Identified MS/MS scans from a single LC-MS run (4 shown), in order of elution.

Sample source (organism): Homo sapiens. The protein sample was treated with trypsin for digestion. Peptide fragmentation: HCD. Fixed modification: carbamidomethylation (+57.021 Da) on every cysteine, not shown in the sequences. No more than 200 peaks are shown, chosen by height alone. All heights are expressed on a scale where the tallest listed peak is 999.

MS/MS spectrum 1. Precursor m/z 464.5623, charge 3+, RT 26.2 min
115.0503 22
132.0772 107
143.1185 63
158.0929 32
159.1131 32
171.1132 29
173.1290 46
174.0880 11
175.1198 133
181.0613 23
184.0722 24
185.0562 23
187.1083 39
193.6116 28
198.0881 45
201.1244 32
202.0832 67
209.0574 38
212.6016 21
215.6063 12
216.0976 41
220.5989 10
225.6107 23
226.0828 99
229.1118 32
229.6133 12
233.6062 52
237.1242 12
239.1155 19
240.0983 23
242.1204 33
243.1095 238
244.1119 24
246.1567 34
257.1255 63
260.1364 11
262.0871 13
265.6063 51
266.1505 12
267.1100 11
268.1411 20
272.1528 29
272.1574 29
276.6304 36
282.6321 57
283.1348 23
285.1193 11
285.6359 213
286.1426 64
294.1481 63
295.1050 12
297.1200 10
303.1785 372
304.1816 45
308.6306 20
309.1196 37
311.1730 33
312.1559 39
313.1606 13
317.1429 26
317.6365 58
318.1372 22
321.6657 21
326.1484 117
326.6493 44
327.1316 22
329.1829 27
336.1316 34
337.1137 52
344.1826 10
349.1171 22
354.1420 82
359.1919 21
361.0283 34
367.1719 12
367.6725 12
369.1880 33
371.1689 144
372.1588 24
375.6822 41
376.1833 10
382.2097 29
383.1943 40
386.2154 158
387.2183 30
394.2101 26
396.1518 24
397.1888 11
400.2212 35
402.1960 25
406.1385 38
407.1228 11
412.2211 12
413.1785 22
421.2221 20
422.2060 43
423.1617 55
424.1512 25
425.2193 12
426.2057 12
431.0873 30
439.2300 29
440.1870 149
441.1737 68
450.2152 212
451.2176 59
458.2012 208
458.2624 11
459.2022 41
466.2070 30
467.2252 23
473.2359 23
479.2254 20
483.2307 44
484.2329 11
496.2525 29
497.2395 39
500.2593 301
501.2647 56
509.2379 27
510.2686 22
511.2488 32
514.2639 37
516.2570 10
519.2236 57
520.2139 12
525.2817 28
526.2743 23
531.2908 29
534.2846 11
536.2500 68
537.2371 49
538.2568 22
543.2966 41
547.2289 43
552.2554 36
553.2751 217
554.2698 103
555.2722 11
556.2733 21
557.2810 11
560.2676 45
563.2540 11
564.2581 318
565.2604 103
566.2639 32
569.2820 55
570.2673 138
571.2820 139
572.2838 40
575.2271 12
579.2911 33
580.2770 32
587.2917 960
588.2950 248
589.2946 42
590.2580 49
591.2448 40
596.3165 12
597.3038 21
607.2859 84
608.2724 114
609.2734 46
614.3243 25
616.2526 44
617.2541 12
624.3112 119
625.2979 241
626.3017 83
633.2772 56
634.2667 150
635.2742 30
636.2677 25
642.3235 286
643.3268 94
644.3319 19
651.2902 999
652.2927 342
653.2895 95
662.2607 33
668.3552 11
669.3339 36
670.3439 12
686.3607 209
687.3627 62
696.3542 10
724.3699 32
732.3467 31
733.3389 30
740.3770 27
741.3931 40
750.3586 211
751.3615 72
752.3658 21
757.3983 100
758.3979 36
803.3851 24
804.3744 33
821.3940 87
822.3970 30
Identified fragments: {"175.1198": "y1 +R", "246.1567": "y2 +A", "303.1785": "y3 +G", "450.2152": "y4 +M(+15.99)", "225.6107": "y4++", "564.2581": "y5 +N", "282.6321": "y5++", "651.2902": "y6 +S", "326.1484": "y6++", "750.3586": "y7 +V", "375.6822": "y7++", "821.3940": "y8 +A", "243.1095": "b2 +NQ", "371.1689": "b3 +Q", "458.2012": "b4 +S", "571.2820": "b5 +L", "642.3235": "b6 +A", "741.3931": "b7 +V", "158.0929": "y1-NH3", "386.2154": "y4-CH4SO", "193.6116": "y4-CH4SO++", "500.2593": "y5-CH4SO", "547.2289": "y5-NH3", "587.2917": "y6-CH4SO", "633.2772": "y6-H2O", "634.2667": "y6-NH3", "294.1481": "y6-CH4SO++", "317.1429": "y6-H2O++", "317.6365": "y6-NH3++", "686.3607": "y7-CH4SO", "732.3467": "y7-H2O", "733.3389": "y7-NH3", "367.1719": "y7-NH3++", "757.3983": "y8-CH4SO", "803.3851": "y8-H2O", "804.3744": "y8-NH3", "402.1960": "y8-H2O++", "226.0828": "b2-NH3", "354.1420": "b3-NH3", "440.1870": "b4-H2O", "441.1737": "b4-NH3", "553.2751": "b5-H2O", "624.3112": "b6-H2O", "625.2979": "b6-NH3", "724.3699": "b7-NH3", "614.3243": "a6", "143.1185": "internal AV-CO", "159.1131": "internal VS-CO", "171.1132": "internal AV", "173.1290": "internal SL-CO", "174.0880": "internal SN-CO", "184.0722": "internal SN-H2O", "187.1083": "internal VS", "198.0881": "internal QS-H2O", "201.1244": "internal SL", "202.0832": "internal SN", "216.0976": "internal QS", "257.1255": "internal QQ", "262.0871": "internal NM(+15.99)", "311.1730": "internal QSL-H2O", "329.1829": "internal QSL", "349.1171": "internal SNM(+15.99)", "400.2212": "internal QSLA", "406.1385": "internal SNM(+15.99)G", "244.1119": "b2 isotope", "283.1348": "y5++ isotope", "304.1816": "y3 isotope", "318.1372": "y6-NH3++ isotope", "326.6493": "y6++ isotope", "376.1833": "y7++ isotope", "387.2183": "y4-CH4SO isotope", "451.2176": "y4 isotope", "459.2022": "b4 isotope", "501.2647": "y5-CH4SO isotope", "565.2604": "y5 isotope", "566.2639": "y5 2nd isotope", "572.2838": "b5 isotope", "588.2950": "y6-CH4SO isotope", "589.2946": "y6-CH4SO 2nd isotope", "626.3017": "b6-NH3 isotope", "635.2742": "y6-NH3 isotope", "643.3268": "b6 isotope", "644.3319": "b6 2nd isotope", "652.2927": "y6 isotope", "687.3627": "y7-CH4SO isotope", "751.3615": "y7 isotope", "752.3658": "y7 2nd isotope", "758.3979": "y8-CH4SO isotope", "822.3970": "y8 isotope"}
Peptide candidates:
* NQQSLAVSNM(+15.99)GAR [99%]

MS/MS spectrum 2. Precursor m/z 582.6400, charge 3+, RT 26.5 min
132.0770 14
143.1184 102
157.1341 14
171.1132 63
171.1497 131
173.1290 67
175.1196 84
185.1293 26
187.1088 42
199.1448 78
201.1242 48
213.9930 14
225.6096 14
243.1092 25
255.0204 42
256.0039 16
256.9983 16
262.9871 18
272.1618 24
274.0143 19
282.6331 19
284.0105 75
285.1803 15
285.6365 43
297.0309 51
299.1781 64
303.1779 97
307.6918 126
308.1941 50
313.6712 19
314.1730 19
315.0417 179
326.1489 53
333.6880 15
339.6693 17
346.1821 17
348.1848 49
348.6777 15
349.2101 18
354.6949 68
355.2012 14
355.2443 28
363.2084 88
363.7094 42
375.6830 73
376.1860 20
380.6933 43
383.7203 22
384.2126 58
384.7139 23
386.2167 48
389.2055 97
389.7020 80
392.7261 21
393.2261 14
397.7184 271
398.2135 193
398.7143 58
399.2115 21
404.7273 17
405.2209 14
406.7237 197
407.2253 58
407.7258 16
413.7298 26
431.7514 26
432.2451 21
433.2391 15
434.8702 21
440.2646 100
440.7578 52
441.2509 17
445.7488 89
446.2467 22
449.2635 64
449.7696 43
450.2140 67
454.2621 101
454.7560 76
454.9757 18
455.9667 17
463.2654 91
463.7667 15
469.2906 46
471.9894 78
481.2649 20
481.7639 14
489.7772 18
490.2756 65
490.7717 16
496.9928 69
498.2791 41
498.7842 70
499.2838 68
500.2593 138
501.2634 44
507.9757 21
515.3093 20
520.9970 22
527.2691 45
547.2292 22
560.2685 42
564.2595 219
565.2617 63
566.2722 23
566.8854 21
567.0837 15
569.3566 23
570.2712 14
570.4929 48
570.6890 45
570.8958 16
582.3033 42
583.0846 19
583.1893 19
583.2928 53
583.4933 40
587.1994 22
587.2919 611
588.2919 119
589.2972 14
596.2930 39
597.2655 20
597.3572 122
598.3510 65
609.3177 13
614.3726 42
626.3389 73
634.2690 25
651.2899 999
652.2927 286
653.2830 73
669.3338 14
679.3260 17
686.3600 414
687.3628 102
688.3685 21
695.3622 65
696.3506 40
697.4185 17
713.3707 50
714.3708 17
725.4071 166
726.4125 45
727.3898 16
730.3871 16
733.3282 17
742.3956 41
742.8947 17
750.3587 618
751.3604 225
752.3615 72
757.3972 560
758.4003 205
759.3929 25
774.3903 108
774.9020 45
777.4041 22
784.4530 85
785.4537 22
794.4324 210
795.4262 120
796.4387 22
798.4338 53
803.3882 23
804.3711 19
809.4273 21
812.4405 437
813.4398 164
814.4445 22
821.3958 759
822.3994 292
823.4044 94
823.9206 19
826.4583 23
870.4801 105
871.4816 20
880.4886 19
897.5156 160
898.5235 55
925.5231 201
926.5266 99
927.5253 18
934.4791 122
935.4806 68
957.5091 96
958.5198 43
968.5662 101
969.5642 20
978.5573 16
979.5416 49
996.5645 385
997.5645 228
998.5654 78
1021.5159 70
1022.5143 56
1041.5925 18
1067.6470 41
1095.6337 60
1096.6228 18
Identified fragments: {"175.1196": "y1 +R", "303.1779": "y3 +GA", "450.2140": "y4 +M(+15.99)", "225.6096": "y4++", "564.2595": "y5 +N", "282.6331": "y5++", "651.2899": "y6 +S", "326.1489": "y6++", "750.3587": "y7 +V", "375.6830": "y7++", "821.3958": "y8 +A", "934.4791": "y9 +L", "1021.5159": "y10 +S", "774.3903": "y14++", "823.9206": "y15++ +V", "199.1448": "b2 +VV", "355.2443": "b3 +R", "469.2906": "b4 +N", "299.1781": "b5++ +Q", "725.4071": "b6 +Q", "363.2084": "b6++", "812.4405": "b7 +S", "406.7237": "b7++", "925.5231": "b8 +L", "463.2654": "b8++", "996.5645": "b9 +A", "498.7842": "b9++", "1095.6337": "b10 +V", "386.2167": "y4-CH4SO", "500.2593": "y5-CH4SO", "547.2292": "y5-NH3", "587.2919": "y6-CH4SO", "634.2690": "y6-NH3", "686.3600": "y7-CH4SO", "733.3282": "y7-NH3", "757.3972": "y8-CH4SO", "803.3882": "y8-H2O", "804.3711": "y8-NH3", "870.4801": "y9-CH4SO", "957.5091": "y10-CH4SO", "742.3956": "y14-CH4SO++", "354.6949": "b6-NH3++", "794.4324": "b7-H2O", "397.7184": "b7-H2O++", "398.2135": "b7-NH3++", "454.2621": "b8-H2O++", "454.7560": "b8-NH3++", "978.5573": "b9-H2O", "979.5416": "b9-NH3", "489.7772": "b9-H2O++", "490.2756": "b9-NH3++", "713.3707": "b13-H2O++", "777.4041": "b15-H2O++", "171.1497": "a2", "968.5662": "a9", "143.1184": "internal AV-CO", "157.1341": "internal LA-CO", "171.1132": "internal AV", "173.1290": "internal SL-CO", "185.1293": "internal LA", "187.1088": "internal VS", "201.1242": "internal SL", "243.1092": "internal NQ", "272.1618": "internal SLA", "399.2115": "internal RNQ", "498.2791": "internal VRNQ", "527.2691": "internal RNQQ", "363.7094": "b6++ isotope", "376.1860": "y7++ isotope", "398.7143": "b7-NH3++ isotope", "407.2253": "b7++ isotope", "407.7258": "b7++ 2nd isotope", "463.7667": "b8++ isotope", "499.2838": "b9++ isotope", "501.2634": "y5-CH4SO isotope", "565.2617": "y5 isotope", "588.2919": "y6-CH4SO isotope", "589.2972": "y6-CH4SO 2nd isotope", "652.2927": "y6 isotope", "687.3628": "y7-CH4SO isotope", "688.3685": "y7-CH4SO 2nd isotope", "726.4125": "b6 isotope", "742.8947": "y14-CH4SO++ isotope", "751.3604": "y7 isotope", "752.3615": "y7 2nd isotope", "758.4003": "y8-CH4SO isotope", "813.4398": "b7 isotope", "814.4445": "b7 2nd isotope", "822.3994": "y8 isotope", "823.4044": "y8 2nd isotope", "871.4816": "y9-CH4SO isotope", "926.5266": "b8 isotope", "927.5253": "b8 2nd isotope", "935.4806": "y9 isotope", "958.5198": "y10-CH4SO isotope", "969.5642": "a9 isotope", "997.5645": "b9 isotope", "998.5654": "b9 2nd isotope", "1022.5143": "y10 isotope"}
Peptide candidates:
* VVRNQQSLAVSNM(+15.99)GAR [90%]

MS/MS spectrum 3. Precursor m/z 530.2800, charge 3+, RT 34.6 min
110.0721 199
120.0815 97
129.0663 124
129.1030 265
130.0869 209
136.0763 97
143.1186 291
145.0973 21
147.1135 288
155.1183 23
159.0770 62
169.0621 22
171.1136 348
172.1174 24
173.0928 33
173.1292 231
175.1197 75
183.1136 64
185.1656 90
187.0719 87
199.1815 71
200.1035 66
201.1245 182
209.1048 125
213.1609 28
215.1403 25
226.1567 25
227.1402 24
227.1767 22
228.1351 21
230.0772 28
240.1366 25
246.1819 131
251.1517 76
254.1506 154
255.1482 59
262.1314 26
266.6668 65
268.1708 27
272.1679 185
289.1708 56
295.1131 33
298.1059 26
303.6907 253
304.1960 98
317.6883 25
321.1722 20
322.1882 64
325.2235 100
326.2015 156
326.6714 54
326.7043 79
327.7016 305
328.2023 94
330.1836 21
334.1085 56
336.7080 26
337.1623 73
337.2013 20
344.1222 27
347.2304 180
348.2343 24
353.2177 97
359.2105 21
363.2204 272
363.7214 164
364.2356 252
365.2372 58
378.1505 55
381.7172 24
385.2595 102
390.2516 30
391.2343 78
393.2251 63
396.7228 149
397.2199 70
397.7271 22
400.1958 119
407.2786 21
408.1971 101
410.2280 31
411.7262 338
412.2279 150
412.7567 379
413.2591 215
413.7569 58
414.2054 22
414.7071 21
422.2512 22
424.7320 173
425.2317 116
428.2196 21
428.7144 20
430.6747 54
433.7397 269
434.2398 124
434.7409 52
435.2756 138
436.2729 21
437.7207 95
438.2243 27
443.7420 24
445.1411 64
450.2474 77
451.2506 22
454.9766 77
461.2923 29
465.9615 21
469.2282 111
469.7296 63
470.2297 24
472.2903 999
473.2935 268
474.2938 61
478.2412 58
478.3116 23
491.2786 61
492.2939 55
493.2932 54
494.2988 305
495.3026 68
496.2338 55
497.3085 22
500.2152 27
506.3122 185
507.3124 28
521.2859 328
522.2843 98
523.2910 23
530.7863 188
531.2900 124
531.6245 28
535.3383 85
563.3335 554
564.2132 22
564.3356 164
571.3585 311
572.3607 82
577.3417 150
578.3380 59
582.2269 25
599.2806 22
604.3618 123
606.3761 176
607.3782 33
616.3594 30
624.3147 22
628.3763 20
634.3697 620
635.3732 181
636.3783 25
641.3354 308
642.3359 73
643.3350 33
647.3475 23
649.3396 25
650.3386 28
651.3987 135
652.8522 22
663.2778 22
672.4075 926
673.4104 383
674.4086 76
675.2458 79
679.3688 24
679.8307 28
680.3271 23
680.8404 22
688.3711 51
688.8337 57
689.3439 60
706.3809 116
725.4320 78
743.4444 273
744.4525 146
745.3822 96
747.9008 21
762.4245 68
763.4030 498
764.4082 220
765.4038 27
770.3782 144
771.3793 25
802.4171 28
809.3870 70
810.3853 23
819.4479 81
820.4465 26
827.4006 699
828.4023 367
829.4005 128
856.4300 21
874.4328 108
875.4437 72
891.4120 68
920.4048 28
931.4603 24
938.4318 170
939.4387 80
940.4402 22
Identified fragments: {"147.1135": "y1 +K", "246.1819": "y2 +V", "347.2304": "y3 +T", "494.2988": "y4 +F", "641.3354": "y5 +M(+15.99)", "321.1722": "y5++", "770.3782": "y6 +E", "827.4006": "y7 +G", "414.2054": "y7++", "227.1767": "b2 +IL", "364.2356": "b3 +H", "435.2756": "b4 +A", "506.3122": "b5 +A", "563.3335": "b6 +G", "634.3697": "b7 +A", "317.6883": "b7++", "762.4245": "b8 +Q", "381.7172": "b8++", "819.4479": "b9 +G", "410.2280": "b9++", "129.1030": "y1-H2O", "130.0869": "y1-NH3", "624.3147": "y5-NH3", "289.1708": "y5-CH4SO++", "706.3809": "y6-CH4SO", "763.4030": "y7-CH4SO", "809.3870": "y7-H2O", "938.4318": "y8-NH3", "469.2282": "y8-H2O++", "616.3594": "b7-H2O", "802.4171": "b9-NH3", "931.4603": "b10-NH3", "199.1815": "a2", "407.2786": "a4", "535.3383": "a6", "606.3761": "a7", "200.1035": "internal AAG", "322.1882": "internal LHA", "334.1085": "internal GEM(+15.99)", "337.1623": "internal HAAG", "393.2251": "internal LHAA", "110.0721": "imm(H)", "120.0815": "imm(F)", "348.2343": "y3 isotope", "365.2372": "b3 isotope", "414.7071": "y7++ isotope", "469.7296": "y8-H2O++ isotope", "470.2297": "y8-H2O++ 2nd isotope", "495.3026": "y4 isotope", "507.3124": "b5 isotope", "564.3356": "b6 isotope", "607.3782": "a7 isotope", "635.3732": "b7 isotope", "636.3783": "b7 2nd isotope", "642.3359": "y5 isotope", "643.3350": "y5 2nd isotope", "764.4082": "y7-CH4SO isotope", "771.3793": "y6 isotope", "810.3853": "y7-H2O isotope", "820.4465": "b9 isotope", "828.4023": "y7 isotope", "829.4005": "y7 2nd isotope", "939.4387": "y8-NH3 isotope", "940.4402": "y8-NH3 2nd isotope"}
Peptide candidates:
* ILHAAGAQGEM(+15.99)FTVK [99%]

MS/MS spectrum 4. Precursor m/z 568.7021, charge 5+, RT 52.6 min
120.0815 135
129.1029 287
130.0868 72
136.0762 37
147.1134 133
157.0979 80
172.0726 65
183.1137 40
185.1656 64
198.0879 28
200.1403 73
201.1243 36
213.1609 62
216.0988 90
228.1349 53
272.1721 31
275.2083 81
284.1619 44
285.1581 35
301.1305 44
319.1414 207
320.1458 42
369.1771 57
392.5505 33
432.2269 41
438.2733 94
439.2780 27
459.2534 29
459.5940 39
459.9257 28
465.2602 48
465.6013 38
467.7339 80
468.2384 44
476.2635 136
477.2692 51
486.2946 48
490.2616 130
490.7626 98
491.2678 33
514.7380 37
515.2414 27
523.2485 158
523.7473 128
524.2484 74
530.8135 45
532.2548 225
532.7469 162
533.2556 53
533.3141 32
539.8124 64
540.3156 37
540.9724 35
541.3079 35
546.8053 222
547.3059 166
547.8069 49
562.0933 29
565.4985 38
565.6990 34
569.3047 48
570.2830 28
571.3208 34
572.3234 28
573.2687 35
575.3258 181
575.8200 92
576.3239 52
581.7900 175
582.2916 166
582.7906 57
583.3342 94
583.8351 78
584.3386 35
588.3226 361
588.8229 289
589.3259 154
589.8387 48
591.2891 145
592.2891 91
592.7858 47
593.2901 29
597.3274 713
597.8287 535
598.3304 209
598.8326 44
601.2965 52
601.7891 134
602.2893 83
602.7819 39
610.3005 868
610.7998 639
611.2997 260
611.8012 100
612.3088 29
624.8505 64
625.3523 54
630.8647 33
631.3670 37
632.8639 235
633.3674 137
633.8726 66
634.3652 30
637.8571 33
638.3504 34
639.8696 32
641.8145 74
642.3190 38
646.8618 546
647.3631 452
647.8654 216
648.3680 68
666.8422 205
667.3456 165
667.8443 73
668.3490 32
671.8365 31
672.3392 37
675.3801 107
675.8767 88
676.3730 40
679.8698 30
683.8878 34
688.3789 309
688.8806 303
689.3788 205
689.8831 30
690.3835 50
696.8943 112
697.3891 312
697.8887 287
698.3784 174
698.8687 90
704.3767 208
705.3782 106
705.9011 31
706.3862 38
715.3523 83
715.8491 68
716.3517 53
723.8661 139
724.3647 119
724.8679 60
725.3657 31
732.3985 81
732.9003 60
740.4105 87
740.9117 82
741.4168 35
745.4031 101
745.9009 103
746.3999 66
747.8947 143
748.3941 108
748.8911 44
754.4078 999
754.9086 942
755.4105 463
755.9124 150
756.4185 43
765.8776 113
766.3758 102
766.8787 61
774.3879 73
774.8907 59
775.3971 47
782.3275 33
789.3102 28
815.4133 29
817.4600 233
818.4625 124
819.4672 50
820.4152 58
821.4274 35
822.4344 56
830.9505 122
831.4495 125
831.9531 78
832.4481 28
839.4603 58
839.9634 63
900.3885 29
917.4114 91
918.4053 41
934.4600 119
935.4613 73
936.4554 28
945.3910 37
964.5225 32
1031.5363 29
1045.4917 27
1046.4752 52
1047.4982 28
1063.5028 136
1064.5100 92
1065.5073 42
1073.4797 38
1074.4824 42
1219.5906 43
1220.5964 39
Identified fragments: {"147.1134": "y1 +K", "275.2083": "y2 +K", "438.2733": "y3 +Y", "820.4152": "y6 +MNH", "934.4600": "y7 +N", "467.7339": "y7++", "1063.5028": "y8 +E", "532.2548": "y8++", "581.7900": "y9++ +V", "1219.5906": "y10 +G", "610.3005": "y10++", "666.8422": "y11++ +L", "723.8661": "y12++ +N", "774.3879": "y13++ +T", "490.2616": "b8++", "546.8053": "b9++ +L", "597.3274": "b10++ +T", "646.8618": "b11++ +V", "697.3891": "b12++ +T", "465.2602": "b12+++", "754.4078": "b13++ +N", "540.9724": "b14+++ +L", "839.4603": "b15++ +G", "129.1029": "y1-H2O", "130.0868": "y1-NH3", "1045.4917": "y8-H2O", "1046.4752": "y8-NH3", "523.2485": "y8-H2O++", "601.2965": "y10-H2O++", "601.7891": "y10-NH3++", "715.3523": "y12-NH3++", "765.8776": "y13-NH3++", "815.4133": "b7-NH3", "588.3226": "b10-H2O++", "637.8571": "b11-H2O++", "638.3504": "b11-NH3++", "688.3789": "b12-H2O++", "745.4031": "b13-H2O++", "745.9009": "b13-NH3++", "830.9505": "b15-NH3++", "157.0979": "internal GV", "183.1137": "internal TV-H2O", "198.0879": "internal TN-H2O", "200.1403": "internal NL-CO", "201.1243": "internal TV", "216.0988": "internal TN", "228.1349": "internal NL", "285.1581": "internal NLG", "301.1305": "internal HY", "120.0815": "imm(F)", "136.0762": "imm(Y)", "439.2780": "y3 isotope", "468.2384": "y7++ isotope", "490.7626": "b8++ isotope", "491.2678": "b8++ 2nd isotope", "523.7473": "y8-H2O++ isotope", "524.2484": "y8-H2O++ 2nd isotope", "541.3079": "b14+++ isotope", "547.3059": "b9++ isotope", "547.8069": "b9++ 2nd isotope", "582.2916": "y9++ isotope", "582.7906": "y9++ 2nd isotope", "588.8229": "b10-H2O++ isotope", "589.3259": "b10-H2O++ 2nd isotope", "597.8287": "b10++ isotope", "598.3304": "b10++ 2nd isotope", "598.8326": "b10++ 3rd isotope", "602.2893": "y10-NH3++ isotope", "610.7998": "y10++ isotope", "611.2997": "y10++ 2nd isotope", "611.8012": "y10++ 3rd isotope", "647.3631": "b11++ isotope", "647.8654": "b11++ 2nd isotope", "648.3680": "b11++ 3rd isotope", "667.3456": "y11++ isotope", "667.8443": "y11++ 2nd isotope", "668.3490": "y11++ 3rd isotope", "688.8806": "b12-H2O++ isotope", "689.3788": "b12-H2O++ 2nd isotope", "689.8831": "b12-H2O++ 3rd isotope", "697.8887": "b12++ isotope", "715.8491": "y12-NH3++ isotope", "716.3517": "y12-NH3++ 2nd isotope", "724.3647": "y12++ isotope", "724.8679": "y12++ 2nd isotope", "725.3657": "y12++ 3rd isotope", "746.3999": "b13-NH3++ isotope", "754.9086": "b13++ isotope", "755.4105": "b13++ 2nd isotope", "755.9124": "b13++ 3rd isotope", "766.3758": "y13-NH3++ isotope", "766.8787": "y13-NH3++ 2nd isotope", "774.8907": "y13++ isotope", "775.3971": "y13++ 2nd isotope", "831.4495": "b15-NH3++ isotope", "831.9531": "b15-NH3++ 2nd isotope", "832.4481": "b15-NH3++ 3rd isotope", "839.9634": "b15++ isotope", "935.4613": "y7 isotope", "1064.5100": "y8 isotope", "1065.5073": "y8 2nd isotope", "1220.5964": "y10 isotope"}
Peptide candidates:
* DSRIRFGFLTVTNLGVENMNHYKK [99%]